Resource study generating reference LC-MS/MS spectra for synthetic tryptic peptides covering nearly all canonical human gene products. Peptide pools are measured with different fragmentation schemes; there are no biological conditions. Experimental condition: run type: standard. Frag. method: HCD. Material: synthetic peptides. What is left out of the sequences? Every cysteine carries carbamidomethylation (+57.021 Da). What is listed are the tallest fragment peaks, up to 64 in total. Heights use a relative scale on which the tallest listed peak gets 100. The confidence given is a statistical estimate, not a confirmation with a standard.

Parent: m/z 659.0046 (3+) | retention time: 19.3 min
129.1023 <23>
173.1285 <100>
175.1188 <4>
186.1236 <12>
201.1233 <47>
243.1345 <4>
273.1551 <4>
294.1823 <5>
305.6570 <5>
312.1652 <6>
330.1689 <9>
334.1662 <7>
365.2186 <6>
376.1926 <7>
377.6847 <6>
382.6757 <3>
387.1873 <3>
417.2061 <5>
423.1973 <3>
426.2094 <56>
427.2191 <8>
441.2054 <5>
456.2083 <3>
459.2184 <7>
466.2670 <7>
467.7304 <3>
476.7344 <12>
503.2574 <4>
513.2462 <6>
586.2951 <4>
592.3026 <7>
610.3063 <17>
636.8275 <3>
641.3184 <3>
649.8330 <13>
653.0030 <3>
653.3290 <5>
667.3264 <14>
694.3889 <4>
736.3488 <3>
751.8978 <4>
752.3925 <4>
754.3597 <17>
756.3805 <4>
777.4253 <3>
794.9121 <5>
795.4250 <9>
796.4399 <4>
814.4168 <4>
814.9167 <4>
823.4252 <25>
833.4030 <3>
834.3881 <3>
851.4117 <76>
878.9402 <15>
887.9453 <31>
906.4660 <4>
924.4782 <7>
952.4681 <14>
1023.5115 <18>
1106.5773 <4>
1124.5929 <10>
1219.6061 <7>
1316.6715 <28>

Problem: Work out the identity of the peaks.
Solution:
175.1188 → y1 +R
376.1926 → y3 +SN
513.2462 → y4 +H
610.3063 → y5 +P
305.6570 → y5^2
667.3264 → y6 +G
334.1662 → y6^2
754.3597 → y7 +S
377.6847 → y7^2
851.4117 → y8 +P
426.2094 → y8^2
952.4681 → y9 +T
476.7344 → y9^2
1219.6061 → y12 +PVA
1316.6715 → y13 +P
794.9121 → y16^2 +SGK
823.4252 → y17^2 +G
887.9453 → y18^2 +E
201.1233 → b2 +SL
330.1689 → b3 +E
387.1873 → b4 +G
756.3805 → b8
427.2191 → b9^2 +P
1124.5929 → b12 +VAT
592.3026 → y5-18
736.3488 → y7-18
833.4030 → y8-18
834.3881 → y8-17
417.2061 → y8-18^2
467.7304 → y9-18^2
649.8330 → y13-18^2
814.4168 → y17-18^2
814.9167 → y17-17^2
878.9402 → y18-18^2
456.2083 → b5-18
641.3184 → b7-18
1106.5773 → b12-18
173.1285 → a2
653.0030 → p-18^3
653.3290 → p-17^3
186.1236 → internal-GK
243.1345 → internal-LE
273.1551 → internal-SGK
294.1823 → internal-PPV
365.2186 → internal-PPVA
466.2670 → internal-PPVAT

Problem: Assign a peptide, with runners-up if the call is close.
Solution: SLEGSGKPPVATPSGPHSNR (confidence 99%)

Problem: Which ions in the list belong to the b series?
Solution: b2, b3, b4, b8, b9 and b12.

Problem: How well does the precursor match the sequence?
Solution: The calculated m/z comes out at 659.0046, for an error of 0.0 ppm.

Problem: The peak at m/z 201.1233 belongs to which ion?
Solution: That peak, m/z 201.1233, is b2: the first 2 residues (SL), charge 1+.